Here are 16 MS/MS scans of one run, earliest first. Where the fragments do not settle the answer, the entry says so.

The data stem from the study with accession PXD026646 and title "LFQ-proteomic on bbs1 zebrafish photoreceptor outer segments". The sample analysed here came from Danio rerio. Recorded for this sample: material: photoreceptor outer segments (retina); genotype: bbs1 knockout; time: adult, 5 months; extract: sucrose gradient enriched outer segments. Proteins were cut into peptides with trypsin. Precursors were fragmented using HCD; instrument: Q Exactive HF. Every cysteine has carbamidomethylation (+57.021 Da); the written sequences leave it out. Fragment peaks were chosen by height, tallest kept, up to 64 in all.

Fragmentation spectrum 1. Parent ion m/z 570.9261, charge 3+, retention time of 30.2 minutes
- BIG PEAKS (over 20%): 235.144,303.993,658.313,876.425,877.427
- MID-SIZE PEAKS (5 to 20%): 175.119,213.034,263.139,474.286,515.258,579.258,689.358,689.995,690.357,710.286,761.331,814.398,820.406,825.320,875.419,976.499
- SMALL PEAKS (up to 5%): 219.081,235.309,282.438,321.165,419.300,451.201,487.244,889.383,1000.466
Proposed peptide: LRGTDDVGADMQEM(+15.99)R at M+1, probability 95%
Calculated monoisotopic mass: 1708.7509 Da
Share of listed intensity explained: 21%
Organism: Danio rerio
Interpreted peaks:
m/z 175.119: y1
m/z 263.139: b5-H2O++
m/z 451.201: y3
m/z 515.258: y4-CH4SO
m/z 579.258: y4
m/z 658.313: b6
m/z 710.286: y5
m/z 814.398: b8
m/z 825.320: y6
m/z 889.383: y8-CH4SO
m/z 1000.466: b10

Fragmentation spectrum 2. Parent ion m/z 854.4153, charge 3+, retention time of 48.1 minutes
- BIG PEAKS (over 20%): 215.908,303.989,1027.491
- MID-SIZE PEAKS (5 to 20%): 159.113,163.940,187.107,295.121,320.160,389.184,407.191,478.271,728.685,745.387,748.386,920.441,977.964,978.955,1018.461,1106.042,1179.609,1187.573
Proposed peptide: SVYGVVDDTQTQSPVHTPAQQSSK at M+2, probability 90%
Calculated monoisotopic mass: 2558.2249 Da
Share of listed intensity explained: 39%
Organism: Danio rerio
Interpreted peaks:
m/z 159.113: a2
m/z 187.107: b2
m/z 320.160: int. VYG
m/z 389.184: b4-H2O
m/z 407.191: b4
m/z 745.387: y7
m/z 748.386: y14++
m/z 920.441: y17++
m/z 977.964: y18++
m/z 1027.491: y19++
m/z 1179.609: y11

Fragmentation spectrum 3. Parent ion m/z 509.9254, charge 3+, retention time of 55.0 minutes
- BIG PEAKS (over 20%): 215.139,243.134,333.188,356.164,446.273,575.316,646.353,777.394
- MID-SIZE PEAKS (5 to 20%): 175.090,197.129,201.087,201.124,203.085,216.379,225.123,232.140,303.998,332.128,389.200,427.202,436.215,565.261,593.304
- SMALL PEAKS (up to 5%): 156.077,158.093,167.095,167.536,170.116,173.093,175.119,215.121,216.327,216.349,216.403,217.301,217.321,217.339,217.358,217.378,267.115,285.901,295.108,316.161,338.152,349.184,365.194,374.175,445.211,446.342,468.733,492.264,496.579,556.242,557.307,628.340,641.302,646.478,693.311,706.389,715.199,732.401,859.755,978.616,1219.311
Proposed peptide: DLNHLLQQESSSR at M+1, probability 80%; or something else, probability 20%
Interpreted peaks:
m/z 158.093: y1-NH3
m/z 175.119: y1
m/z 201.124: a2
m/z 349.184: y3
m/z 436.215: y4
m/z 565.261: y5
m/z 593.304: b5
m/z 693.311: y6
m/z 706.389: b6

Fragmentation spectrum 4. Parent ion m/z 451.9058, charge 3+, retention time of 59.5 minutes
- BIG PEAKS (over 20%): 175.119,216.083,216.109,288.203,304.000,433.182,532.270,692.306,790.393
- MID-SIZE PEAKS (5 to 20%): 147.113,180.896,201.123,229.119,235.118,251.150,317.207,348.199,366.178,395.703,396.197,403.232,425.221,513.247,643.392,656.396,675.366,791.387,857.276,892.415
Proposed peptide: LPHITVCEDLR at M+1, probability 99%
Calculated monoisotopic mass: 1351.6918 Da
Share of listed intensity explained: 31%
Organism: Danio rerio
Interpreted peaks:
m/z 175.119: y1
m/z 288.203: y2
m/z 348.199: b3
m/z 396.197: y6++
m/z 403.232: y3
m/z 532.270: y4
m/z 643.392: b6-H2O
m/z 692.306: y5
m/z 791.387: y6
m/z 892.415: y7

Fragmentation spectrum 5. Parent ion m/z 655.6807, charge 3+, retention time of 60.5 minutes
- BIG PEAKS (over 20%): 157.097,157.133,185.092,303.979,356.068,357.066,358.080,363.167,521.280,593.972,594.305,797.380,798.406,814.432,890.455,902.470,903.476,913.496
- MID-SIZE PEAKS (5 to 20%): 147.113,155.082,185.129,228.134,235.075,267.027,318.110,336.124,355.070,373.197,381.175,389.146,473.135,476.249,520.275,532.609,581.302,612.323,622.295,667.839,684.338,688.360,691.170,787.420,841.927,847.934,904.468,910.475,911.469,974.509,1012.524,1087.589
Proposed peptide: AIPSPFQHADIVTTTTHK at M+1, probability 90%
Calculated monoisotopic mass: 1963.0163 Da
Share of listed intensity explained: 31%
Organism: Danio rerio
Interpreted peaks:
m/z 147.113: y1
m/z 157.133: a2
m/z 185.129: b2
m/z 593.972: y16+++
m/z 594.305: y16+++ M+1
m/z 612.323: y11++
m/z 667.839: y12-NH3++
m/z 688.360: y6
m/z 798.406: y14++
m/z 841.927: y15++
m/z 890.455: y16++

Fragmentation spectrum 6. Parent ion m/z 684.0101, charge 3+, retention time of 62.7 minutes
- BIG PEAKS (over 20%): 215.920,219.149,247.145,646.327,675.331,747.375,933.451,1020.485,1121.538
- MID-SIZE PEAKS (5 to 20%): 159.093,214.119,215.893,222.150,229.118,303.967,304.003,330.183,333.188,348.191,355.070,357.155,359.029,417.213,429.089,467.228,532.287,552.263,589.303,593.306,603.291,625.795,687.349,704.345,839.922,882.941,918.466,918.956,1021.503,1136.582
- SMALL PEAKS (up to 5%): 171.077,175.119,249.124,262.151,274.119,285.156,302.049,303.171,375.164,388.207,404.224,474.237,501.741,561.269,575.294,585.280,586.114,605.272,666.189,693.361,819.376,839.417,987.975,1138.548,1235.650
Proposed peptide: GGVASGFTHVETNVYNIQR at M+1, probability 55%; or something else, probability 45%
Interpreted peaks:
m/z 175.119: y1
m/z 214.119: b3
m/z 285.156: b4
m/z 388.207: y6-NH3++
m/z 693.361: y5
m/z 839.417: y14++
m/z 839.922: y14++ M+1
m/z 882.941: y15++
m/z 918.466: y16++
m/z 987.975: y18-NH3++
m/z 1136.582: y9
m/z 1235.650: y10

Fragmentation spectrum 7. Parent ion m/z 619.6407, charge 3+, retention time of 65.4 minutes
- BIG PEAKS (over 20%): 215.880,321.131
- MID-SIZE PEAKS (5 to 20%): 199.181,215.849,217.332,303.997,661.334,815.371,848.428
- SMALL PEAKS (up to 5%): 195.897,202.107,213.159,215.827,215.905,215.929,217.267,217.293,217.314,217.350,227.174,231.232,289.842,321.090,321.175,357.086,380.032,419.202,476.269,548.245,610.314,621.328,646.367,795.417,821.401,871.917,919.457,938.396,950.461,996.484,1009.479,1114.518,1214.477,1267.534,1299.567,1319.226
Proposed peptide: LLSDKGEYEEAMETLK at M+1, probability 85%; or something else, probability 15%
Calculated monoisotopic mass: 1854.8921 Da
Share of listed intensity explained: 16%
Organism: Danio rerio
Interpreted peaks:
m/z 199.181: a2
m/z 227.174: b2
m/z 548.245: y9-H2O++
m/z 621.328: y5
m/z 815.371: y14++
m/z 821.401: y7
m/z 871.917: y15++
m/z 950.461: y8
m/z 1299.567: y11

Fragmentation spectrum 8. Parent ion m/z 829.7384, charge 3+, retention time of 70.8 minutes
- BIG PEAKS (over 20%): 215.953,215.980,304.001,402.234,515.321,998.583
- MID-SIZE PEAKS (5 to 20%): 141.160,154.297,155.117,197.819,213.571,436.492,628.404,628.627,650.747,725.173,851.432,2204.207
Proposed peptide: NGPGFHSQM(+15.99)DGSSAVQEILIPASK at M+1, probability 60%; or something else, probability 40%
Interpreted peaks:
m/z 402.234: y4
m/z 515.321: y5
m/z 628.404: y6
m/z 650.747: b13-H2O++
m/z 998.583: y9

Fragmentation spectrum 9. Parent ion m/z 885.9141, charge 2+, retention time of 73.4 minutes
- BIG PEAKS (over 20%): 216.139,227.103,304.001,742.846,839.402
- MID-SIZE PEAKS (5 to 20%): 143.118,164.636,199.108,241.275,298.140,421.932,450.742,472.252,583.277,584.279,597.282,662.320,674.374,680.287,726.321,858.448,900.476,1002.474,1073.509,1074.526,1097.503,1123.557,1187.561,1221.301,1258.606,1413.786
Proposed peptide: GLDPEANAYIEQM(+15.99)FR at M+1, probability 99%
Calculated monoisotopic mass: 1768.8090 Da
Share of listed intensity explained: 40%
Organism: Danio rerio
Interpreted peaks:
m/z 143.118: a2
m/z 298.140: int. PEA
m/z 583.277: b6
m/z 584.279: b6 M+1
m/z 597.282: y4
m/z 680.287: b7-NH3
m/z 726.321: y5
m/z 742.846: y12++
m/z 839.402: y6
m/z 1002.474: y7
m/z 1073.509: y8
m/z 1123.557: y9-CH4SO
m/z 1187.561: y9
m/z 1258.606: y10

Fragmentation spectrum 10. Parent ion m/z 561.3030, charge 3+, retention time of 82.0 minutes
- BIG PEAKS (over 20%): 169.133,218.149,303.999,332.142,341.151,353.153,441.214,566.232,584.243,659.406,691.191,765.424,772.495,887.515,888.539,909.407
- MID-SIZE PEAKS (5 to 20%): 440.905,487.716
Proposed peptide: SGHASSGPIDLTNLLAK at M+1, probability 90%
Calculated monoisotopic mass: 1679.8842 Da
Share of listed intensity explained: 66%
Organism: Danio rerio
Interpreted peaks:
m/z 218.149: y2
m/z 332.142: b8-H2O++
m/z 341.151: b8++
m/z 353.153: b4
m/z 566.232: b7-H2O
m/z 584.243: b7
m/z 659.406: y6
m/z 772.495: y7
m/z 887.515: y8
m/z 909.407: b10

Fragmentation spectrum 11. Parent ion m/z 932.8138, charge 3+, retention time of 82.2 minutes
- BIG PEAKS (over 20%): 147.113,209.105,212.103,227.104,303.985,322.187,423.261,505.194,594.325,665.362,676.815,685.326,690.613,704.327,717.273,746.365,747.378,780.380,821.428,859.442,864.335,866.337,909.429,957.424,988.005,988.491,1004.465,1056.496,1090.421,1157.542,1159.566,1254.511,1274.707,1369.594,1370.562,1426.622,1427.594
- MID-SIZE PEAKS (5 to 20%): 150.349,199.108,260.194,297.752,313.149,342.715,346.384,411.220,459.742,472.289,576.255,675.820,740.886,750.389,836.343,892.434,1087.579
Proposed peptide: RPEPQAAAPPPPAAEEVDLLGLDGDAAK at M+1, probability 90%
Calculated monoisotopic mass: 2794.4137 Da
Share of listed intensity explained: 23%
Organism: Danio rerio
Interpreted peaks:
m/z 147.113: y1
m/z 411.220: b8++
m/z 459.742: b9++
m/z 576.255: y6
m/z 740.886: b15++
m/z 746.365: y8
m/z 750.389: b7
m/z 821.428: b8
m/z 859.442: y9
m/z 988.005: y20++
m/z 1087.579: y11
m/z 1159.566: b23-NH3++

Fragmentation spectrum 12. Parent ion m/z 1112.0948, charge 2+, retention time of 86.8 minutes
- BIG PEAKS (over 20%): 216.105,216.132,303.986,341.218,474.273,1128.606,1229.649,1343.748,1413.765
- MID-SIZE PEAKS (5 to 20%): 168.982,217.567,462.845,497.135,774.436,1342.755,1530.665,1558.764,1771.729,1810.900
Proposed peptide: VLQAGPENALTPAWGQEVTLK at M+1, probability 90%
Calculated monoisotopic mass: 2221.1743 Da
Share of listed intensity explained: 38%
Organism: Danio rerio
Interpreted peaks:
m/z 341.218: b3
m/z 774.436: y7
m/z 1128.606: y10
m/z 1229.649: y11
m/z 1342.755: y12
m/z 1343.748: y12 M+1
m/z 1413.765: y13

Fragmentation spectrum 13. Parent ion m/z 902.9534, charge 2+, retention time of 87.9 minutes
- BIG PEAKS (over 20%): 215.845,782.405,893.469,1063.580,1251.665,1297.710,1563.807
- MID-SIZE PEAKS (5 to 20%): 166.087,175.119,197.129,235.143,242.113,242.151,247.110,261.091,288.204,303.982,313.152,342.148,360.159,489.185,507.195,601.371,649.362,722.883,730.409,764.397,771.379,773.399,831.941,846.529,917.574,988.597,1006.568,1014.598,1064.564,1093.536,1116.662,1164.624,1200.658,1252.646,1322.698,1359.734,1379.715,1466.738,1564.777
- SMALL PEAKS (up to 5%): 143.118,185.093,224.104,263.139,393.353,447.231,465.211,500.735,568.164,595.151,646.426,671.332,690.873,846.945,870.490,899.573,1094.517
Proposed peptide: EMVM(+15.99)PGEDTAVNLILR at M+1, probability 99%
Calculated monoisotopic mass: 1802.8907 Da
Share of listed intensity explained: 21%
Organism: Danio rerio
Interpreted peaks:
m/z 175.119: y1
m/z 261.091: b2
m/z 288.204: y2
m/z 342.148: b3-H2O
m/z 360.159: b3
m/z 489.185: b4-H2O
m/z 507.195: b4
m/z 649.362: y12++
m/z 722.883: y13++
m/z 899.573: y8
m/z 1014.598: y9
m/z 1200.658: y11
m/z 1297.710: y12

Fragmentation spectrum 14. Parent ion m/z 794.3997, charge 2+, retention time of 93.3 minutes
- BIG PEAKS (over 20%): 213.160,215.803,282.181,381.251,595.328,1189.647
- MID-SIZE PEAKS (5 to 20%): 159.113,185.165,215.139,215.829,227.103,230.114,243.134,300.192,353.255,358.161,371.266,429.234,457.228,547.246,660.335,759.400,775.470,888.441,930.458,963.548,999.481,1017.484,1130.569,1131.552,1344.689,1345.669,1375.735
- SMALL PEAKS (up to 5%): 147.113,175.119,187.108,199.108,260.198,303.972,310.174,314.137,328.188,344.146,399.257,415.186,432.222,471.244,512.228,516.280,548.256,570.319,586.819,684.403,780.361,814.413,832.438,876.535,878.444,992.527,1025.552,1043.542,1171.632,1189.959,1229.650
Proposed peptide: IEDVLEEVIDQER at M+1, probability 99%
Calculated monoisotopic mass: 1585.7835 Da
Share of listed intensity explained: 26%
Organism: Danio rerio
Interpreted peaks:
m/z 175.119: y1
m/z 215.139: a2
m/z 243.134: b2
m/z 328.188: int. DVL
m/z 344.146: int. EDV
m/z 358.161: b3
m/z 429.234: a4
m/z 432.222: y3
m/z 457.228: b4
m/z 471.244: int. VLEE
m/z 547.246: y4
m/z 570.319: b5
m/z 660.335: y5
m/z 759.400: y6
m/z 888.441: y7
m/z 999.481: y8-H2O
m/z 1017.484: y8
m/z 1130.569: y9
m/z 1229.650: y10

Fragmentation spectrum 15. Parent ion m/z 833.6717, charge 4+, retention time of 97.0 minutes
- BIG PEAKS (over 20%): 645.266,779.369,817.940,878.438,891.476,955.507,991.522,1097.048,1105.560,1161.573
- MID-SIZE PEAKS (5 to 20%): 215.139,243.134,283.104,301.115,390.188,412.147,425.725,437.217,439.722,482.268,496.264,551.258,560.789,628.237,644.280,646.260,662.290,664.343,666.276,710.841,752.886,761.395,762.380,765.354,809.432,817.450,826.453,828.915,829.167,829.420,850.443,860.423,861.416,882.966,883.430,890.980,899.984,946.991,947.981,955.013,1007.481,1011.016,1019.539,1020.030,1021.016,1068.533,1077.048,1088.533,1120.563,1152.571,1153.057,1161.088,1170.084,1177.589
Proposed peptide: no peptide assigned

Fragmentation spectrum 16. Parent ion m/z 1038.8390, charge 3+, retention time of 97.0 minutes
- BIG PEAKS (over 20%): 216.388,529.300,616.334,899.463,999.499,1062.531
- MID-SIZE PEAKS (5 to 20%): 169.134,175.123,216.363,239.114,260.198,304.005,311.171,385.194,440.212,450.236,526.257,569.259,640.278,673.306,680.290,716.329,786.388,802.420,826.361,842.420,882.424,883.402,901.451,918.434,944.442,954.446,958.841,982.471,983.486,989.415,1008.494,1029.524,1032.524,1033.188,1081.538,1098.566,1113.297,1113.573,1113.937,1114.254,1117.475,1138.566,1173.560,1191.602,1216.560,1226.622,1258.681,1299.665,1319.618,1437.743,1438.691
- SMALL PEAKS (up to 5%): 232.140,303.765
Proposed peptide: TAEELELNVVGAPVNEEEQYPWSPGDLK at M+1, probability 90%
Calculated monoisotopic mass: 3112.4877 Da
Share of listed intensity explained: 58%
Organism: Danio rerio
Interpreted peaks:
m/z 260.198: y2
m/z 311.171: int. PVN
m/z 440.212: int. PVNE
m/z 450.236: y8++
m/z 526.257: b5-H2O
m/z 529.300: y5
m/z 569.259: int. PVNEE
m/z 616.334: y6
m/z 640.278: int. PWSPGD
m/z 673.306: b6
m/z 716.329: y12-NH3++
m/z 786.388: b7
m/z 802.420: y7
m/z 882.424: b8-H2O
m/z 883.402: b8-NH3
m/z 899.463: y8
m/z 944.442: y16++
m/z 982.471: b9-NH3
m/z 999.499: b9
m/z 1062.531: y9
m/z 1081.538: b10-NH3
m/z 1098.566: b10
m/z 1138.566: b11-NH3
m/z 1173.560: y10-NH3
m/z 1226.622: b12
m/z 1319.618: y11